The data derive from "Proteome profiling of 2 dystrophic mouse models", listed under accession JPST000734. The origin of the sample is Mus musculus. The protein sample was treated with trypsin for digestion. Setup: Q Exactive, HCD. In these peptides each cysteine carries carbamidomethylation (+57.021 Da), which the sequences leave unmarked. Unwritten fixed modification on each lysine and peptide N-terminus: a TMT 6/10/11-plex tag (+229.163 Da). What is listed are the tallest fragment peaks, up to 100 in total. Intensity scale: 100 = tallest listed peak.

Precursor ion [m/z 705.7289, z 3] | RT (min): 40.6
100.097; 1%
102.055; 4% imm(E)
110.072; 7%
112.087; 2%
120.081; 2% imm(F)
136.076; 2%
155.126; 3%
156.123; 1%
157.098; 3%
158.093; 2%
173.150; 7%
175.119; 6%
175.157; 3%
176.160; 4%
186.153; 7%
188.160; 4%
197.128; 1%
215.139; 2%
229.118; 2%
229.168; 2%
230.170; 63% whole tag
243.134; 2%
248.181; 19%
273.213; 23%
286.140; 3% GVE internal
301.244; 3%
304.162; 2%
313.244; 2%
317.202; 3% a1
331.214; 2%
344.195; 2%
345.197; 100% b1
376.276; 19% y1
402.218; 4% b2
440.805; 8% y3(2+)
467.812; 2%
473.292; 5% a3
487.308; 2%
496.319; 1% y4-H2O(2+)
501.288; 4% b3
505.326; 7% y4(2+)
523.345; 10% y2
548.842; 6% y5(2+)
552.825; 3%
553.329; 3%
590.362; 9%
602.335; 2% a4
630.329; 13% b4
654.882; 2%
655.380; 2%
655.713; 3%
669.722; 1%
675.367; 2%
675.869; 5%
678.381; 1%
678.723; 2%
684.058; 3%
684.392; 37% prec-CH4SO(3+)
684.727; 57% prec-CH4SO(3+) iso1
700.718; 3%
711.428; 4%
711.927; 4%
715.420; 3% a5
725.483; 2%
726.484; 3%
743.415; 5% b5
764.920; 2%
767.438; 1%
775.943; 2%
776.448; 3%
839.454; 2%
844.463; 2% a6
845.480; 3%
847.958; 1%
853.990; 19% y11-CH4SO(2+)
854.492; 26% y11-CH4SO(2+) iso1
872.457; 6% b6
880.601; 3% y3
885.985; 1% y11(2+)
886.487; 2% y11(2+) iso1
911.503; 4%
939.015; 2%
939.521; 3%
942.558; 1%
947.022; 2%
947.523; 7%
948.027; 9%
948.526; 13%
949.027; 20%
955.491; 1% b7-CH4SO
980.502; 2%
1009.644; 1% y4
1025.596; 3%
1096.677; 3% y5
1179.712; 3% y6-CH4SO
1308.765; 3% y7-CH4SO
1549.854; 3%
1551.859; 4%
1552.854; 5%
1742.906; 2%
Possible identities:
1) N(+0.98)GVEIEM(+15.99)SEKFK - 0.99
Calculated monoisotopic mass: 2114.1538 Da | Error: +5.2 ppm | Bonds covered: 11 of 11 | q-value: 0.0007 | Protein match: Titin (Ttn, A2ASS6) | Residues: 2923-2934 | Organism: Mus musculus | Residues whose order the peaks leave open: none